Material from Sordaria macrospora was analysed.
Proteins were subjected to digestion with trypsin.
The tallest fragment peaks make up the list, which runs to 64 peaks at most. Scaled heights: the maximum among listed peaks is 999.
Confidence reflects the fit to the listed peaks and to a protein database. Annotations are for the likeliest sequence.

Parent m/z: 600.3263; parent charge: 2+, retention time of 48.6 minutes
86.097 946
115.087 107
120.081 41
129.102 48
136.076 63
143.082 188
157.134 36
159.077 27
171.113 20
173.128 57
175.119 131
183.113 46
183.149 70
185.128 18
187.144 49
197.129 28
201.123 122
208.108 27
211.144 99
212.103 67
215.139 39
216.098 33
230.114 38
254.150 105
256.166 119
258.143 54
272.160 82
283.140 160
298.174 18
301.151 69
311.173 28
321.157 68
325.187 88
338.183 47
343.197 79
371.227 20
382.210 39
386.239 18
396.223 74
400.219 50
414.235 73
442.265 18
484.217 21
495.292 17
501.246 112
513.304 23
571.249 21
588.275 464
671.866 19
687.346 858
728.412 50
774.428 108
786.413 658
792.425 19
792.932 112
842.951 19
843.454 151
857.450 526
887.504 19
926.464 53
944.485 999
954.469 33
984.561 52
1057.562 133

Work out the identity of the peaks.
175.12 y1
338.18 y2
501.25 y3
588.28 y4
687.35 y5
786.41 y6
857.45 y7
944.49 y8
1057.56 y9
143.08 b2
256.17 b3
343.20 b4
414.24 b5
513.30 b6
321.16 y2-NH3
484.22 y3-NH3
571.25 y4-NH3
926.46 y8-H2O
325.19 b4-H2O
396.22 b5-H2O
495.29 b6-H2O
115.09 a2
386.24 a5
157.13 AL-CO internal
159.08 SA internal
171.11 AV internal
173.13 LS-CO internal
183.11 LS-H2O internal
185.13 AL internal
201.12 LS internal
254.15 ALS-H2O internal
258.14 SAV internal
272.16 ALS internal
371.23 LSAV internal
86.10 imm(L/I)
136.08 imm(Y)

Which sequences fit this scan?
AALSAVVSYYR [high, 99%]

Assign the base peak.
The peak at m/z 944.485 comes from y8, that is, the last 8 residues (SAVVSYYR), charge 1+.

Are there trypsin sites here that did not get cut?
None.